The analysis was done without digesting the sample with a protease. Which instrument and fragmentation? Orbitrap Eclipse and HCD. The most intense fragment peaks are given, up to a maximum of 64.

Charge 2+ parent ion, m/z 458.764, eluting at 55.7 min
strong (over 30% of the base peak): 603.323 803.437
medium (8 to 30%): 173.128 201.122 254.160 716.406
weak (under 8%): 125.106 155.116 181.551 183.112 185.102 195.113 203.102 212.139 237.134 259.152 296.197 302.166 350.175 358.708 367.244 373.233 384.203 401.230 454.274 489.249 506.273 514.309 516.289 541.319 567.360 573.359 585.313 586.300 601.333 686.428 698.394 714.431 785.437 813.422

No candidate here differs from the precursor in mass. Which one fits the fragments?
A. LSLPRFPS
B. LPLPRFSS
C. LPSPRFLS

Pick A, LSLPRFPS. Number of matched b and y ions: 11 for A, 1 for B and 2 for C.

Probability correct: 0.99
What each peak is: 173.128 is a2, 183.112 is b2-H2O, 201.122 is b2, 203.102 is y2, 254.160 is PR internal, 296.197 is b3-H2O, 302.166 is y5++, 350.175 is y3, 358.708 is y6++, 367.244 is LPR internal, 401.230 is PRF internal, 454.274 is SLPR internal, 489.249 is y4-NH3, 506.273 is y4, 514.309 is LPRF internal, 567.360 is b5, 585.313 is y5-H2O, 586.300 is y5-NH3, 603.323 is y5, 686.428 is a6, 698.394 is y6-H2O, 714.431 is b6, 716.406 is y6, 785.437 is y7-H2O, 803.437 is y7